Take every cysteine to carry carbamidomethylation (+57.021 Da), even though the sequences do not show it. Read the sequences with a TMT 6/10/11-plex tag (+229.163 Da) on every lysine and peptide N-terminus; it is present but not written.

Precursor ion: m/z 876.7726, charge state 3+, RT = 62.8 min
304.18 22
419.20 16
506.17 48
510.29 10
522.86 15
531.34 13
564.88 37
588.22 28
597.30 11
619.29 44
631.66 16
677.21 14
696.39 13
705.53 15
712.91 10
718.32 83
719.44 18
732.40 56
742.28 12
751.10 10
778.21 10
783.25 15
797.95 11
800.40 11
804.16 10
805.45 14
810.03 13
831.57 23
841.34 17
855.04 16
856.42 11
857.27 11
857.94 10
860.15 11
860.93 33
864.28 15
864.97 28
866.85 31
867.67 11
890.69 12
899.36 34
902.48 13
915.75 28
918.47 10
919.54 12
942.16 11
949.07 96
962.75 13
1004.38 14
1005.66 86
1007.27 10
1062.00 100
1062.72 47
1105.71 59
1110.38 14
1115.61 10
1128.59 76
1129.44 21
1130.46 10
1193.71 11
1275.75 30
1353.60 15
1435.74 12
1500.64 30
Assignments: 304.18 = y2; 419.20 = y3; 506.17 = y4; 732.40 = y6; 831.57 = y7; 902.48 = y8; 1128.59 = y10; 564.88 = y10++; 1275.75 = y11; 1435.74 = y12; 805.45 = b5; 918.47 = b6; 1193.71 = b9; 1353.60 = b10; 677.21 = b10++; 1500.64 = b11; 751.10 = b11++; 864.28 = b13++; 899.36 = b14++; 949.07 = b15++; 1062.00 = b17++; 1105.71 = b18++; 855.04 = b13-H2O++; 619.29 = y5 or b3; 718.32 = b4 or y12++; 1005.66 = y18++ or b16++; 1129.44 = y10 iso1
Leading candidate: NQFVSLGSMCFPEAVLLSDER (secure)
Mods: only the fixed ones; Chemical formula: C112[13C]4H183N28[15N]O36S2; Calculated monoisotopic mass: 2627.2926 Da; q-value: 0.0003; From protein: Glutamine and serine-rich protein 1 (QSER1, Q2KHR3); Organism: Homo sapiens; Measured neutral mass: 2627.296 Da

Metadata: organism=Homo sapiens. Conditions of this sample: material: cell line lysate. Proteolysis was carried out with trypsin. Instrument: Orbitrap Fusion, CID. Fragment masses are of low resolution, good to about 0.5 m/z.